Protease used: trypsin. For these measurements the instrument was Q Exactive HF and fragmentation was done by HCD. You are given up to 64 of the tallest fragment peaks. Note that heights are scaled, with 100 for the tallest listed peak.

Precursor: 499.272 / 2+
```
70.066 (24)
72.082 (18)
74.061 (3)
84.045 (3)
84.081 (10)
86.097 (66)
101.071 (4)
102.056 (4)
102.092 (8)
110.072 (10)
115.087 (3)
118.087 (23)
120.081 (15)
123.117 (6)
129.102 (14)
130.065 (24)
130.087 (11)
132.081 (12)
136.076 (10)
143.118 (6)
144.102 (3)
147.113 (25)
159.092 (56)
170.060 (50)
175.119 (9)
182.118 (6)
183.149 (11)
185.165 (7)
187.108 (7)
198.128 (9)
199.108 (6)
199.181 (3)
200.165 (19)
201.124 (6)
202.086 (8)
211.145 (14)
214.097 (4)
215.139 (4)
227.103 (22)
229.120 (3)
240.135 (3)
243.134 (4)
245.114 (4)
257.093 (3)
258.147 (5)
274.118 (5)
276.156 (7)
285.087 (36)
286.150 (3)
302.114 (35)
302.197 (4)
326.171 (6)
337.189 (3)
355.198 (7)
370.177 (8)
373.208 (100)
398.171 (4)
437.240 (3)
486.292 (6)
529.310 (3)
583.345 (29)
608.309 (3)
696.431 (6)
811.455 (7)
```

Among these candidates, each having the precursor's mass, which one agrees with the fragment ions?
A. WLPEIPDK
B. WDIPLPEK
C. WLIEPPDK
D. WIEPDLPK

It is B, WDIPLPEK. b and y ions with a match: 2 for A, 8 for B, 2 for C and 2 for D.

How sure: near certain
Peak identities: {"147.113": "y1", "276.156": "y2", "373.208": "y3", "486.292": "y4", "583.345": "y5", "696.431": "y6", "811.455": "y7", "302.114": "b2", "129.102": "y1-H2O", "130.087": "y1-NH3", "258.147": "y2-H2O", "355.198": "y3-H2O", "274.118": "a2", "183.149": "int. IP-CO", "199.108": "int. PE-CO", "201.124": "int. DI-CO", "211.145": "int. IP", "227.103": "int. PE", "229.120": "int. DI", "326.171": "int. DIP", "437.240": "int. PLPE", "70.066": "immonium P", "84.045": "immonium E-H2O", "84.081": "immonium K-NH3", "86.097": "immonium L/I", "102.056": "immonium E", "159.092": "immonium W"}